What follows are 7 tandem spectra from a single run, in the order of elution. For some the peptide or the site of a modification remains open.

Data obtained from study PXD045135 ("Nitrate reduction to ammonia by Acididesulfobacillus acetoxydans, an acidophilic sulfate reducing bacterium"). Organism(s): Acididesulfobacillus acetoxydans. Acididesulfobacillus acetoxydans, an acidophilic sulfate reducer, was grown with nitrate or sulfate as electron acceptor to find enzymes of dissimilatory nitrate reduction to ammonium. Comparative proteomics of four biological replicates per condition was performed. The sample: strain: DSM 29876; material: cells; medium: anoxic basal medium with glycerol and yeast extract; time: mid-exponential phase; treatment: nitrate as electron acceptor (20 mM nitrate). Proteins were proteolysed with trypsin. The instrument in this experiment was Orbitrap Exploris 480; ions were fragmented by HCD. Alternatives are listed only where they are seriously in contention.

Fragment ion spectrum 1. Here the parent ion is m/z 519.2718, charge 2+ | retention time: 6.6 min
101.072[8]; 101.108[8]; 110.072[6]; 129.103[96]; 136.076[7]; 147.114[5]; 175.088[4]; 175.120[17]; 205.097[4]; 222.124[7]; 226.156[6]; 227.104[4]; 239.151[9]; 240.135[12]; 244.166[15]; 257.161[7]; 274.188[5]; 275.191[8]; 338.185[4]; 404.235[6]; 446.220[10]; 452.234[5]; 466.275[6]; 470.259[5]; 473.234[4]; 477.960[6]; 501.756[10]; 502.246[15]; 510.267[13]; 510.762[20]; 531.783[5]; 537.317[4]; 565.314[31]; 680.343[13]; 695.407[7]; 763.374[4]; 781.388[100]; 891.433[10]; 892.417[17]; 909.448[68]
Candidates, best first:
1) KQTDLNYR (probable, 90%)
Modifications: none
Protein match: N-acetylmuramoyl-L-alanine amidase (DEACI_0509, A0A8S0Y1S1)
Peak annotations: 781.388 y6, 909.448 y7, 565.314 y4, 510.762 p-NH3 2+, 892.417 y7-NH3, 175.120 y1, 680.343 y5, 510.267 p-H2O 2+, 240.135 b2-NH3, 891.433 y7-H2O, 446.220 y7-H2O 2+, 239.151 b2-H2O, 101.108 a1, 101.072 immonium Q, 257.161 b2, 136.076 immonium Y, 452.234 y3, 338.185 y2, 473.234 b4, 763.374 y6-H2O

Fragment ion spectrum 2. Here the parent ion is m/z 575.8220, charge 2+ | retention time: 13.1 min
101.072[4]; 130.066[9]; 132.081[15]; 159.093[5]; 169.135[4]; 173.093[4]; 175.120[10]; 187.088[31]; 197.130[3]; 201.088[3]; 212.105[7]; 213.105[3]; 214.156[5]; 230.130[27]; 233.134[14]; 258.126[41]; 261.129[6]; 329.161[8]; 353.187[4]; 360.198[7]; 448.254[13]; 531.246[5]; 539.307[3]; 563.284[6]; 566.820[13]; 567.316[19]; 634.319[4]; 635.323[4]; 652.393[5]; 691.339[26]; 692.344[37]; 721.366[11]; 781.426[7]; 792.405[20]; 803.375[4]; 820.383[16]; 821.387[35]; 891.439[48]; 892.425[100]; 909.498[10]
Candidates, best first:
1) QLQELNHLR (probable, 90%)
Modifications: none
Protein match: Acetyl-CoA carboxylase (DEACI_2480, A0A8S0WZ59)
Peak annotations: 566.820 p-H2O 2+, 175.120 y1, 909.498 y7, 652.393 y5, 214.156 a2, 353.187 b3-NH3, 101.072 a1, 539.307 y4
Likely co-fragmented peptide: AWAEGADSVSR (2+), giving 258.126 b2, 329.161 b3, 448.254 y4, 563.284 y5, 634.319 y6, 691.339 y7, 820.383 y8

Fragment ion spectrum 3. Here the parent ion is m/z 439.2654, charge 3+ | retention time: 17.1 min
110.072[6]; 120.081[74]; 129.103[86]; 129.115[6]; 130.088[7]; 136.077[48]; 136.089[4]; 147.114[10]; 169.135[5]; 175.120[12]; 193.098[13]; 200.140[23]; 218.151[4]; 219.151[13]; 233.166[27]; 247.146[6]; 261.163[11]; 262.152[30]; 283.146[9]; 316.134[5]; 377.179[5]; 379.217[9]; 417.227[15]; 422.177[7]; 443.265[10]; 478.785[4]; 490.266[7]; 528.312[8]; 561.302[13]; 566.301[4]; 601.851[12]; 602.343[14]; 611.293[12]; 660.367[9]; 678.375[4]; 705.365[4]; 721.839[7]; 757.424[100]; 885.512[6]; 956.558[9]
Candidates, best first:
1) IFVAKPVAIDSR (secure, 99%)
Modifications: none
Protein match: Capsular polysaccharide biosynthesis protein CapD (DEACI_2081, A0A8S0Y0H7)
Peak annotations: 757.424 y7, 120.081 immonium F, 262.152 y2, 233.166 a2, 200.140 int. AK, 219.151 int. FV-CO, 561.302 y5, 601.851 y11 2+, 175.120 y1, 261.163 b2, 443.265 y8 2+, 379.217 y7 2+, 660.367 y6, 956.558 y9, 528.312 y10 2+, 490.266 y4, 247.146 int. FV, 129.115 immonium R, 885.512 y8, 377.179 y3, 478.785 y9 2+

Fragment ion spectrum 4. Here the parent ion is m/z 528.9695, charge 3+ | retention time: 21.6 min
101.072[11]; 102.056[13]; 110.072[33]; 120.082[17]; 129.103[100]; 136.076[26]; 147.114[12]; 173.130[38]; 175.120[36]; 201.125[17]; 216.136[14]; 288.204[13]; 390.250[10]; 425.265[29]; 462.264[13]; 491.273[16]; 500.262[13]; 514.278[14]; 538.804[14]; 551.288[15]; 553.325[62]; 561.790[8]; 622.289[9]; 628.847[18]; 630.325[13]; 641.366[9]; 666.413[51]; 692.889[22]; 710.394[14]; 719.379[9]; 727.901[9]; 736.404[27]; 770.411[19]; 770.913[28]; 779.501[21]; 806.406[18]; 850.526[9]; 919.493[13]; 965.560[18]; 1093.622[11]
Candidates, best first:
1) LSKYQDALLQHIR (secure, 99%)
Modifications: none
Protein match: Methionine--tRNA ligase (metG, A0A8S0WVU4)
Peak annotations: 553.325 y4, 666.413 y5, 173.130 a2, 175.120 y1, 110.072 immonium H, 425.265 y3, 736.404 y12 2+, 136.076 immonium Y, 692.889 y11 2+, 779.501 y6, 965.560 y8, 806.406 b7, 628.847 y10 2+, 201.125 b2, 491.273 y12 3+, 216.136 int. SK, 538.804 y9-NH3 2+, 462.264 y11 3+, 288.204 y2, 919.493 b8, 101.072 immonium Q, 1093.622 y9, 390.250 y6 2+, 850.526 y7, 727.901 y12-NH3 2+

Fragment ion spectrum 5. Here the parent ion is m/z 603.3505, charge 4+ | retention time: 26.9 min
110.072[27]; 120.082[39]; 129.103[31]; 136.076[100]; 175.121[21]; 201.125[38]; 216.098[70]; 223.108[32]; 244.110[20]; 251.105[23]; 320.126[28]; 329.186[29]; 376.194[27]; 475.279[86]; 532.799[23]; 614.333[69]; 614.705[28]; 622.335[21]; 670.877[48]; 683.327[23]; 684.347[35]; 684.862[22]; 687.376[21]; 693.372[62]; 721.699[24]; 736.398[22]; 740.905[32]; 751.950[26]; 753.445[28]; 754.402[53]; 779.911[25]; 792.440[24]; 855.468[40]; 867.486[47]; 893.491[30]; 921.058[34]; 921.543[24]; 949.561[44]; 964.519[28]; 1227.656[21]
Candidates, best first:
1) DLNQVGPAILEINRNHPLIKR (uncertain, 60%)
Peak annotations: 201.125 a2, 921.058 y16 2+, 110.072 immonium H, 751.950 y12 2+, 175.121 y1
Likely co-fragmented peptide: GWATVAAFQTR (2+), giving 244.110 b2, 622.335 y5, 693.372 y6, 792.440 y7, 964.519 y9

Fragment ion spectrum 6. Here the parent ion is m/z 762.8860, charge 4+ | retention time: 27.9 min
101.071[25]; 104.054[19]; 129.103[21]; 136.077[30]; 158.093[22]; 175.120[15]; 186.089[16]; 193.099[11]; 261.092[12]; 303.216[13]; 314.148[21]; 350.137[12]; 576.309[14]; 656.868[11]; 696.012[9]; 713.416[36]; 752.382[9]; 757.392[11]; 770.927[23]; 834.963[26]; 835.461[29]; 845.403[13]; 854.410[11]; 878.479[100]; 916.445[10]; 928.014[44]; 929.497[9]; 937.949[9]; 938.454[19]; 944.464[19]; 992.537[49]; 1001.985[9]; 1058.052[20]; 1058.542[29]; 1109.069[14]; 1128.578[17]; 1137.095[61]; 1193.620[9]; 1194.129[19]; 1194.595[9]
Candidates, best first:
1) NAQGEYLGTMEVSQDIRPIQEISGEKR (secure, 99%)
Modifications: none
Protein match: Hemerythrin HHE cation binding domain protein (DEACI_0744, A0A8S0WLN5)
Peak annotations: 878.479 y15 2+, 1137.095 y20 2+, 992.537 y17 2+, 928.014 y16 2+, 713.416 y12 2+, 136.077 immonium Y, 835.461 y14 2+ isotope, 834.963 y14 2+, 101.071 immonium Q, 770.927 y13 2+, 158.093 a2, 314.148 b3, 1058.052 y18 2+, 1194.129 y21 2+ isotope, 938.454 b17-H2O 2+ isotope, 104.054 immonium M, 1128.578 y20-NH3 2+, 186.089 b2, 175.120 y1, 576.309 y5, 303.216 y2, 350.137 int. GEY, 261.092 int. ME, 656.868 y11 2+, 937.949 b17-H2O 2+, 1193.620 y21 2+

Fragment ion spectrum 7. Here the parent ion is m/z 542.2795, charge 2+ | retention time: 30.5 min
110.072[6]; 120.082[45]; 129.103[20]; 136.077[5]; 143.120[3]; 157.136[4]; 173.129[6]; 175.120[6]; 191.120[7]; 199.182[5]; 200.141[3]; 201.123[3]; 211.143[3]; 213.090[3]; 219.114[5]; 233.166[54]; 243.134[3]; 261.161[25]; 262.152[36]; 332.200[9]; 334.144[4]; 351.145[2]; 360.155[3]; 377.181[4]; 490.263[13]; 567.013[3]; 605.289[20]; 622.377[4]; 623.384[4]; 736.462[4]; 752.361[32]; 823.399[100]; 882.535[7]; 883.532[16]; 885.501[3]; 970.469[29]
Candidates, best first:
1) IFAFDIDSR (secure, 99%)
Modifications: none
Protein match: Alcohol dehydrogenase GroES-like domain protein (DEACI_1568, A0A8S0Y2J9)
Peak annotations: 823.399 y7, 233.166 a2, 120.082 immonium F, 262.152 y2, 752.361 y6, 970.469 y8, 261.161 b2, 605.289 y5, 490.263 y4, 332.200 b3, 191.120 int. FA-CO, 175.120 y1, 219.114 int. FA, 334.144 int. AFD, 377.181 y3, 360.155 y3-NH3